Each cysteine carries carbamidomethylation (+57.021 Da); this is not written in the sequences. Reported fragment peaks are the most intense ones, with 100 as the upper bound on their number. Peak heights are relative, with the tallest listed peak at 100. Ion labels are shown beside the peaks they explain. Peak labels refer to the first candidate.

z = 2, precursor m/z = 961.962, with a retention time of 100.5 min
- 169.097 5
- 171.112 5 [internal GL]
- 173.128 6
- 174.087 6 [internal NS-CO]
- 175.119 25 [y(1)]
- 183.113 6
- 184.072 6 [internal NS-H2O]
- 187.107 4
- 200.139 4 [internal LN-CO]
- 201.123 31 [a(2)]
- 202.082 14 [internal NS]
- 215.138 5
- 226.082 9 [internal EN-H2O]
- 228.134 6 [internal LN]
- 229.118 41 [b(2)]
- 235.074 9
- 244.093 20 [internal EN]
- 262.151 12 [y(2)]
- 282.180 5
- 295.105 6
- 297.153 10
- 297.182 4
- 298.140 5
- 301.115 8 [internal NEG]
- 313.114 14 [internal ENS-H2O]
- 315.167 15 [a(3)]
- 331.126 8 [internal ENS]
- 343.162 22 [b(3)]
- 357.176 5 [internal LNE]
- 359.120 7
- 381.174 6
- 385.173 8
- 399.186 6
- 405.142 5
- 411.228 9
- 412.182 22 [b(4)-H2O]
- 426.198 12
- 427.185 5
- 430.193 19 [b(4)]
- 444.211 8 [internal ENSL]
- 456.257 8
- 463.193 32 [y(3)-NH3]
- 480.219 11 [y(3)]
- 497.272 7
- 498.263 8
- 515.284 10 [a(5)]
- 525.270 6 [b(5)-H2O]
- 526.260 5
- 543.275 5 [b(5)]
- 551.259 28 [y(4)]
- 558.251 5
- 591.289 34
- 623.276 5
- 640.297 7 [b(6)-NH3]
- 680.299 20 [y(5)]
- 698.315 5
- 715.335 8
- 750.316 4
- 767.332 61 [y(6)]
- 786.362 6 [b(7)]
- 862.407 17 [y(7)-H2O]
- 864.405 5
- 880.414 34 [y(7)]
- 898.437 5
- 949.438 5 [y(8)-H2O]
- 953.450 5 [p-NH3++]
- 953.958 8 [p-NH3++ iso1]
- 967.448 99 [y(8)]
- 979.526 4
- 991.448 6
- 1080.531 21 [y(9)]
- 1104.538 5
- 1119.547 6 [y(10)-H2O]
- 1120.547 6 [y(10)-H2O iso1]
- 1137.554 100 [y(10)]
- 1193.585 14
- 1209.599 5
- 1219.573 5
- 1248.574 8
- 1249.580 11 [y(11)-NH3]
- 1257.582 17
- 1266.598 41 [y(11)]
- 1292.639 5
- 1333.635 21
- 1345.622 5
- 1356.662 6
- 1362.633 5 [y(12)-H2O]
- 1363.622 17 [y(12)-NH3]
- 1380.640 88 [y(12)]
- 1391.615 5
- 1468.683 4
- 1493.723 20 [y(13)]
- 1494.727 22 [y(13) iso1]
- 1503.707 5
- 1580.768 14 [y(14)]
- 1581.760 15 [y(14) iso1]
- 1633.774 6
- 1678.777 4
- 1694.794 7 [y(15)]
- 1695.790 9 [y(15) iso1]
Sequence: VENSLNEGLSLSEAW(+31.99)SR
Confidence: 90%
Lower-ranked matches: none found
Monoisotopic mass: 1921.9017 Da | Backbone bonds with an ion: 15 of 16 | Residues the ladder does not order: V1-E2

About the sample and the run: The peptides come from proteins digested with trypsin. Analysis was carried out on Q Exactive.